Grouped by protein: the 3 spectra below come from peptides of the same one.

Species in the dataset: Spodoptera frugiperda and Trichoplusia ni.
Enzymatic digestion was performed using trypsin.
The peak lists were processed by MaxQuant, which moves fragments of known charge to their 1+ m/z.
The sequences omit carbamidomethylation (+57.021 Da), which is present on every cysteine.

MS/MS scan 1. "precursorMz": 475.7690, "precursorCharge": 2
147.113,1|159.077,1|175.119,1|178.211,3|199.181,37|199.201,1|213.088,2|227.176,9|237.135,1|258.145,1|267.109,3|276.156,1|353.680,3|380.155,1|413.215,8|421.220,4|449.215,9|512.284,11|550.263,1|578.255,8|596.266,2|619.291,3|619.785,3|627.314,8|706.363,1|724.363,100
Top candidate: IIPDVHEK, high, 99%
Marked peaks: y1+ (147.113), a2+ (199.181), int. PD (213.088), b2+ (227.176), int. VH (237.135), y2-H2O+ (258.145), int. HE (267.109), y2+ (276.156), y6-H2O++ (353.680), y3+ (413.215), int. PDVH (449.215), y4+ (512.284), int. PDVHE (578.255), y5+ (627.314), y6+ (724.363)

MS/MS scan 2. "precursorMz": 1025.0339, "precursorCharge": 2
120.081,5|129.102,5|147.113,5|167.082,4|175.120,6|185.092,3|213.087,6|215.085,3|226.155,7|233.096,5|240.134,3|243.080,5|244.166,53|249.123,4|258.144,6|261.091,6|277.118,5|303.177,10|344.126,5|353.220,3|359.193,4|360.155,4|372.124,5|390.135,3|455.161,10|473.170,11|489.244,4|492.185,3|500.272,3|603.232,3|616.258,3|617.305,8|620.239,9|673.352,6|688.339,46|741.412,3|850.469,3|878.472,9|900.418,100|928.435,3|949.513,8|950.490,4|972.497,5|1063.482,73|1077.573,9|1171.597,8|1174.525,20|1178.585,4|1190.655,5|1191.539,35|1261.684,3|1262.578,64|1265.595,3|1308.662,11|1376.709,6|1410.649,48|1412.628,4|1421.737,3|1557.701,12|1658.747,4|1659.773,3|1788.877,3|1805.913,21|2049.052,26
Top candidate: GVTLEQLHAQLADSNLDPK, high, 98%
Marked peaks: a2+ (129.102), y1+ (147.113), y2-H2O+ (226.155), b3-H2O+ (240.134), y2+ (244.166), b3+ (258.144), b4-H2O+ (353.220), y3+ (359.193), b5+ (500.272), y6+ (673.352), b7+ (741.412), b8+ (878.472), b9+ (949.513), y9+ (972.497), b10+ (1077.573), y11+ (1171.597), b11+ (1190.655), b12+ (1261.684), y12+ (1308.662), b13+ (1376.709), y13+ (1421.737), b17-NH3+ (1788.877), b17+ (1805.913), prec+ (2049.052)

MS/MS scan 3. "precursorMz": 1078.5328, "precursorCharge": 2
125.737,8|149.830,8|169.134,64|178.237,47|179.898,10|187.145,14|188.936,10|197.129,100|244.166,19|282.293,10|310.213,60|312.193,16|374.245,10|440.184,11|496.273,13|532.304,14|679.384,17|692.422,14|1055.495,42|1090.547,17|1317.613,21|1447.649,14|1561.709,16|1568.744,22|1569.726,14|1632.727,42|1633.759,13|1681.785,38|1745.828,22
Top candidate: TLPVIADEYVDM[Oxidation]NFGTGAVK, high, 99%
Marked peaks: a2+ (187.145), b2-H2O+ (197.129), int. LPV (310.213), b3+ (312.193), y4+ (374.245), y6+ (532.304), y7+ (679.384), y10+ (1055.495), y12+ (1317.613), y14+ (1561.709), y15-CH4SO+ (1568.744), y15+ (1632.727), b15+ (1681.785), y16+ (1745.828)

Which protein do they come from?
Valine--tRNA ligase (LOC113491923, A0A7E5V9I1, Trichoplusia ni).

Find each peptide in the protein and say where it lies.
TLPVIADEYVDMNFGTGAVK (357-376), IIPDVHEK (485-492), GVTLEQLHAQLADSNLDPK (658-676).

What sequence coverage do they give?
Out of 1041 residues, 47; that is 5%.